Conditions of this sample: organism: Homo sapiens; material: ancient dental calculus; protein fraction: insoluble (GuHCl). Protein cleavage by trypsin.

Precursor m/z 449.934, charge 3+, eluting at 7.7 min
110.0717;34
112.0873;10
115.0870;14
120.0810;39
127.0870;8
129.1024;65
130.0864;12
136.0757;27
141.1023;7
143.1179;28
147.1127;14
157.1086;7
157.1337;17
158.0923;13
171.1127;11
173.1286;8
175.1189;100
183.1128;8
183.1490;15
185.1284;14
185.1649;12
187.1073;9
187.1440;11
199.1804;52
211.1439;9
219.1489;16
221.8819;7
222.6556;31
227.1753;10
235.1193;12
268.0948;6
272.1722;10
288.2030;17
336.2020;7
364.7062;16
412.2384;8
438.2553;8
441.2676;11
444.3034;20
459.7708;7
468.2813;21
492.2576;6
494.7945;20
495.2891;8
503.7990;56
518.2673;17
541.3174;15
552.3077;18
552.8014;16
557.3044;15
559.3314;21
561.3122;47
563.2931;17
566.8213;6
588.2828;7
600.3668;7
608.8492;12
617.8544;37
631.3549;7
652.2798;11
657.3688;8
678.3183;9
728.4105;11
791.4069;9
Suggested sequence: ILDAPHK(+14.02)DLRR
Estimated probability: 85%
Other possibilities: -
Calculated monoisotopic mass: 1346.7783 Da; Bond coverage: 7 of 10; Observed mass: 1346.780 Da
Assignments: {"175.1189": "y1", "444.3034": "y3", "222.6556": "y3^2", "559.3314": "y4", "468.2813": "y7^2", "503.7990": "y8^2", "336.2020": "y8^3", "561.3122": "y9^2", "617.8544": "y10^2", "412.2384": "y10^3", "227.1753": "b2", "157.1086": "y1-H2O", "158.0923": "y1-NH3", "541.3174": "y4-H2O", "459.7708": "y7-NH3^2", "494.7945": "y8-H2O^2", "495.2891": "y8-NH3^2", "552.3077": "y9-H2O^2", "552.8014": "y9-NH3^2", "608.8492": "y10-H2O^2", "199.1804": "a2", "235.1193": "PH internal", "492.2576": "PHK(+14.02)D internal", "110.0717": "immonium H", "112.0873": "immonium R-NH3"}